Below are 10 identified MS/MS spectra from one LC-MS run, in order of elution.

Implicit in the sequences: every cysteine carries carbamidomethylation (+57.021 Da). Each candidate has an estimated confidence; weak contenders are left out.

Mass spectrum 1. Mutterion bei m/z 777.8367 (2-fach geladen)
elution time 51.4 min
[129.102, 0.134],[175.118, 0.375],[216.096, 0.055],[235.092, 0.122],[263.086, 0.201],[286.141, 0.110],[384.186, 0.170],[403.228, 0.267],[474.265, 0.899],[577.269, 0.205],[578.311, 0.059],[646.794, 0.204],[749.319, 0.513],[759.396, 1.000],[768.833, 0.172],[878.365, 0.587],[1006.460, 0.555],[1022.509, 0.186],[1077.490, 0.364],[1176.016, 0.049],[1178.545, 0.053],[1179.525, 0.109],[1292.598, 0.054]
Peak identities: 175.118 [y1], 216.096 [NT internal], 235.092 [a2], 263.086 [b2], 577.269 [y5], 646.794 [y12^2], 749.319 [y7], 768.833 [precursor-H2O^2], 878.365 [y8], 1006.460 [y9], 1077.490 [y10], 1178.545 [y11], 1292.598 [y12]
Matches:
* MMNTAKEGDEAMAR (secure)
Modifications: none; Calculated mass: 1553.6636 Da; Precursor mass error: -3.1 ppm; Matched intensity: 54%; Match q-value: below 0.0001; Protein match: Flagellar basal-body rod protein FlgF (flgF, Q88ER7); Neutral mass: 1553.659 Da

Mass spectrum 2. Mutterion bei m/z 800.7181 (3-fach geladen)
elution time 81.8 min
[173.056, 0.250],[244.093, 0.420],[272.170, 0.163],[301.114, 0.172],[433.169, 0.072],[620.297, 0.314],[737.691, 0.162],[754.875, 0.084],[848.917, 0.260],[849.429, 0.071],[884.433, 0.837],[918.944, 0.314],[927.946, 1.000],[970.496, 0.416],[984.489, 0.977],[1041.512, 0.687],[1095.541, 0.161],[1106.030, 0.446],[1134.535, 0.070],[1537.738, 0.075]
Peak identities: 173.056 [y2-NH3], 244.093 [NE internal], 301.114 [y3-H2O], 433.169 [y4], 754.875 [b15^2], 848.917 [b17^2], 884.433 [b18^2], 918.944 [b19-H2O^2], 927.946 [b19^2], 984.489 [b20^2], 1041.512 [b21^2], 1095.541 [b11], 1106.030 [b22^2], 1134.535 [b23^2]
Matches:
* TPARPLSAADDGREATSASLNEGN (probable)
Modifications: none; Calculated mass: 2399.1313 Da; Precursor mass error: +0.5 ppm; Matched intensity: 83%; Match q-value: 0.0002; Protein match: Ubiquinol oxidase subunit I, cyanide insensitive (cioA, Q88E17); Neutral mass: 2399.132 Da

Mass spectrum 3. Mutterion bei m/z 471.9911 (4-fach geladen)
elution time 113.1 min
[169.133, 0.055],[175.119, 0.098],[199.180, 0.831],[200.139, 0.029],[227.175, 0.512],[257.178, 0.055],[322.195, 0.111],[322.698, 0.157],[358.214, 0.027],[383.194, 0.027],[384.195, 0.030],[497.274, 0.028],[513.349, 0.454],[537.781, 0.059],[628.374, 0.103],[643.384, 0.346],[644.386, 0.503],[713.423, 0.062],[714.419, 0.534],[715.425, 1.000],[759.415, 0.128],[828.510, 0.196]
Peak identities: 175.119 [y1], 200.139 [b2], 257.178 [y4^2], 497.274 [b5], 513.349 [y4], 537.781 [y9^2], 628.374 [y5], 759.415 [y6]
Matches:
* AKAPEQDASDLMDPLKR (probable)
Modifications: none; Calculated mass: 1883.9411 Da; Precursor mass error: -3.1 ppm; Matched intensity: 18%; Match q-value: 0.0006; Protein match: Na(+)/H(+) antiporter NhaA 2 (nhaA2, Q88FW9); Neutral mass: 1883.935 Da

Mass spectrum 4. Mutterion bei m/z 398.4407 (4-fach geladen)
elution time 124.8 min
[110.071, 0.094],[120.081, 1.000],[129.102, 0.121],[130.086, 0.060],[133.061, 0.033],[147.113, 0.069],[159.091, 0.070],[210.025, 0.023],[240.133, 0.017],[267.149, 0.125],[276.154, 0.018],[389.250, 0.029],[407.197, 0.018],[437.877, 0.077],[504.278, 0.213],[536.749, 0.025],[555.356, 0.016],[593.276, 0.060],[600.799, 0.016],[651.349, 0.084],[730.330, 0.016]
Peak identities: 110.071 [immonium H], 120.081 [immonium F], 129.102 [y1-H2O], 130.086 [y1-NH3], 147.113 [y1], 159.091 [immonium W], 276.154 [y2], 407.197 [y3], 536.749 [y8^2], 593.276 [y4], 600.799 [y9^2], 730.330 [y5]
Matches:
* FDQKDVQHWMEK (secure)
Modifications: none; Calculated mass: 1589.7297 Da; Precursor mass error: +2.5 ppm; Matched intensity: 72%; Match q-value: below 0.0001; Protein match: 6,7-dihydropteridine reductase (nfnB, Q88K59); Neutral mass: 1589.734 Da

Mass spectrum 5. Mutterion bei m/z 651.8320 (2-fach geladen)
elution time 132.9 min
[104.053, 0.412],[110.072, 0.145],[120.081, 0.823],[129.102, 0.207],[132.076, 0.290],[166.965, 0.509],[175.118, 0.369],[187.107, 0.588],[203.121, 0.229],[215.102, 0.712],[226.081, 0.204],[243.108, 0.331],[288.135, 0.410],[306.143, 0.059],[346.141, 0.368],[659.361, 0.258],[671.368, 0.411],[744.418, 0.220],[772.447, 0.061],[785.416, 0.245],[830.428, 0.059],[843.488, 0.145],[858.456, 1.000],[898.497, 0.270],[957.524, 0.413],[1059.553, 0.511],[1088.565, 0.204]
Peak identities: 104.053 [immonium M], 175.118 [y1], 187.107 [a2], 215.102 [b2], 346.141 [b3], 744.418 [y6], 858.456 [y7], 957.524 [y8], 1088.565 [y9]
Matches:
* DVMVNGQWVVR (secure)
Modifications: none; Calculated mass: 1301.6550 Da; Precursor mass error: -4.3 ppm; Matched intensity: 45%; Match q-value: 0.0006; Protein match: Formimidoylglutamate deiminase (hutF, Q88CZ3); Neutral mass: 1301.649 Da
Apparently also in the isolation window: GTFVINPEGQIK, charge 2, m/z 651.86; its peaks: 306.143 [b3], 671.368 [y6], 785.416 [y7], 898.497 [y8]

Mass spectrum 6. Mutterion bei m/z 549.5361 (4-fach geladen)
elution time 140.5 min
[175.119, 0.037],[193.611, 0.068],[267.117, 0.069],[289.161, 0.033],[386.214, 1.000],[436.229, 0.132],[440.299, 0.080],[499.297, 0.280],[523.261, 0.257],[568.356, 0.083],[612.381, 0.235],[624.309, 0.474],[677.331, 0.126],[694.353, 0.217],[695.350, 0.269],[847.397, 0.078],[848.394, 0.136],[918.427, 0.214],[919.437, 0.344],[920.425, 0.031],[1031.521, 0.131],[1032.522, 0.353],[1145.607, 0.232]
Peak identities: 175.119 [y1], 289.161 [y2], 436.229 [y3], 440.299 [b4], 523.261 [y4], 568.356 [b5], 624.309 [y5], 677.331 [y6-H2O], 694.353 [b12^2], 695.350 [y6], 919.437 [y16-NH3^2]
Matches:
* RLAVQNKDEFGELATSFNR (secure)
Modifications: none; Calculated mass: 2194.1131 Da; Precursor mass error: +1.0 ppm; Matched intensity: 42%; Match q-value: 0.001; Protein match: Methyl-accepting chemotaxis protein McpA (mcpA, Q88KP1); Neutral mass: 2194.115 Da
Apparently also in the isolation window: VRPESYDALLIPGGR, charge 3, m/z 548.30; its peaks: 386.214 [y4], 499.297 [y5], 612.381 [y6], 847.397 [b7], 918.427 [b8], 1031.521 [b9]

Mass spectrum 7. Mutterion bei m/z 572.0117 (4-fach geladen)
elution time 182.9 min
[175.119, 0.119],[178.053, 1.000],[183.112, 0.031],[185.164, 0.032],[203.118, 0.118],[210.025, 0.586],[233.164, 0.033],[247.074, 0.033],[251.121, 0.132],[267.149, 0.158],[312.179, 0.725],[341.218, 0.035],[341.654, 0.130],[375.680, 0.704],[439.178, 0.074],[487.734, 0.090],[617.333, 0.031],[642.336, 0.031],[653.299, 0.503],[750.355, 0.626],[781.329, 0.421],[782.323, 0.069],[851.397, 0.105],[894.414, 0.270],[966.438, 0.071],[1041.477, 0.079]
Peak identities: 175.119 [y1], 247.074 [MD internal], 312.179 [y2], 375.680 [y6^2], 653.299 [y5], 750.355 [y6], 781.329 [b7], 851.397 [y7], 894.414 [b8], 966.438 [y8], 1041.477 [b9]
Matches:
* SPDHCLALFFMDTPPEDHR (probable)
Modifications: only the fixed ones; Calculated mass: 2284.0041 Da; Precursor mass error: +5.9 ppm; Matched intensity: 59%; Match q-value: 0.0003; Protein match: Lon protease (lon-I, Q88MX5); Neutral mass: 2284.018 Da

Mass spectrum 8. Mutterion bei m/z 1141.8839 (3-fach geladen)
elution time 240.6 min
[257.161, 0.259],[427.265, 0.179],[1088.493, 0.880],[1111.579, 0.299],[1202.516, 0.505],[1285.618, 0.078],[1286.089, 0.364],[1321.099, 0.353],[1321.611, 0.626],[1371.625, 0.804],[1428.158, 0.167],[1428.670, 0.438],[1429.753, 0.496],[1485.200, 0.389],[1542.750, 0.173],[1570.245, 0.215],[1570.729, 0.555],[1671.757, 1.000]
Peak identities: 1088.493 [y10], 1202.516 [y11], 1321.099 [y23^2], 1321.611 [y23^2 iso1], 1371.625 [y24^2], 1428.158 [y25^2], 1428.670 [y25^2 iso1], 1485.200 [y26^2], 1570.245 [y28^2], 1671.757 [y14]
Matches:
* AGGVGLNLTAADTVIHFDPWWNPASENQATDR (probable)
Modifications: none; Calculated mass: 3422.6280 Da; Precursor mass error: +0.6 ppm; Matched intensity: 69%; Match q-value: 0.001; Protein match: Helicase SNF2/RAD54 family (PP_2146, Q88KZ3); Neutral mass: 3422.630 Da

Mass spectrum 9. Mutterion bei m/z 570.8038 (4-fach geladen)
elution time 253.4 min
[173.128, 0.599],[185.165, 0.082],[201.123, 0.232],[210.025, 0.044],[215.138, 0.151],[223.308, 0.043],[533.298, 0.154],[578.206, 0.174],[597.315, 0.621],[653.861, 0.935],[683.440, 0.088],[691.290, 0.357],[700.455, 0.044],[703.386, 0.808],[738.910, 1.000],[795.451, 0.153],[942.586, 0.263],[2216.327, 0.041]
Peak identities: 578.206 [b5], 597.315 [y10^2], 653.861 [y11^2], 691.290 [b6], 703.386 [y12^2], 738.910 [y13^2], 795.451 [y14^2]
Matches:
* FGEEDILAVIEYLRNEGGKK (probable)
Modifications: none; Calculated mass: 2279.1798 Da; Precursor mass error: +2.8 ppm; Matched intensity: 70%; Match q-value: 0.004; Protein match: Aldolase/synthase (PP_1791, Q88LY5); Neutral mass: 2279.186 Da

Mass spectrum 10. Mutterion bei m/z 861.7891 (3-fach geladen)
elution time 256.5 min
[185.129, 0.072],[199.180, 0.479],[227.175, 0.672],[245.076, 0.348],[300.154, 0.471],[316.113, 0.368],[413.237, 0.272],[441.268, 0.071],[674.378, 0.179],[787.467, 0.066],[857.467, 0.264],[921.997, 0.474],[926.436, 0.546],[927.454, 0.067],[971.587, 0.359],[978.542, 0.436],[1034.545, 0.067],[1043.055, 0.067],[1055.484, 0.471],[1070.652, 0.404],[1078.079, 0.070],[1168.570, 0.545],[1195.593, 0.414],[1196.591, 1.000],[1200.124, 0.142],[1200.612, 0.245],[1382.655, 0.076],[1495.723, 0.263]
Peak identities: 185.129 [b2], 300.154 [b3], 316.113 [DEA internal], 674.378 [y6], 787.467 [y7], 857.467 [y16^2], 921.997 [y17^2], 971.587 [y9], 978.542 [y18^2], 1070.652 [y10], 1078.079 [y20^2], 1200.124 [y22^2]
Matches:
* AIDEAQLEESAEQVVALIKAEQAK (probable)
Modifications: none; Calculated mass: 2582.3439 Da; Precursor mass error: +0.6 ppm; Matched intensity: 37%; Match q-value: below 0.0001; Protein match: Carboxylesterase 2 (estB, Q88NB6); Neutral mass: 2582.345 Da

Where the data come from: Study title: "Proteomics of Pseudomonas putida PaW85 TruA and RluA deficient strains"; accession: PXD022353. The sample material stems from Pseudomonas putida KT2440. Experimental condition: strain: PaW85 (KT2440 isogenic); material: whole cells; genotype: rluA deletion; medium: M9 glucose + casamino acids; time: mid-log phase. Peptides were generated by digestion with trypsin. What were the spectra measured on? LTQ Orbitrap XL.